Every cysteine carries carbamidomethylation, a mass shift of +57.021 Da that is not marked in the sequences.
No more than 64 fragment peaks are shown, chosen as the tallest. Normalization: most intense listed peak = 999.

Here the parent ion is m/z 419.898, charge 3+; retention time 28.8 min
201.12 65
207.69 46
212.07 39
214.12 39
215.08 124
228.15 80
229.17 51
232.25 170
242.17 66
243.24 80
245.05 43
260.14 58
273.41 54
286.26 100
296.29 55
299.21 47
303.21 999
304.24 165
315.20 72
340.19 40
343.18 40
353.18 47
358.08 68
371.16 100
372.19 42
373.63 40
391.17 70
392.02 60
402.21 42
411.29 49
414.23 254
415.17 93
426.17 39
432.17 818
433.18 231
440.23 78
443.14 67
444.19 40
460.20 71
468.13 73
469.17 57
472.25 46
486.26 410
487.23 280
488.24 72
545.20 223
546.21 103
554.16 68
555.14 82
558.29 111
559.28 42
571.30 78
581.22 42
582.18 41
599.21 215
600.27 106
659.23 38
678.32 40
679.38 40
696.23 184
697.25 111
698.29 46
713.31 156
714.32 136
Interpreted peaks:
215.08,y(2)-NH3
232.25,y(2)
242.17,b(2)
303.21,y(3)
343.18,a(3)
371.16,b(3)
432.17,y(4)
433.18,y(4) M+1
486.26,b(4)
545.20,y(5)
546.21,y(5) M+1
599.21,b(5)
600.27,b(5) M+1
659.23,y(6)
713.31,b(6)
Assignment: KIEDLNIEAGR
Certainty: firm, 99%
Modified residues: none; Formula: C53H92N16O19; Calculated monoisotopic mass: 1256.6725 Da; Intensity explained: 51%; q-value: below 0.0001; Protein match: Probable endonuclease 4 (nfo, P54476); Position in protein: 45-55; Species: Bacillus subtilis; Measured neutral mass: 1256.672 Da

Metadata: The biological source of the sample is Bacillus subtilis subsp. subtilis NCIB 3610 = ATCC 6051 = DSM 10. Proteins were subjected to digestion with trypsin. The fragments were produced by HCD. Fragment tolerance: 0.5 m/z.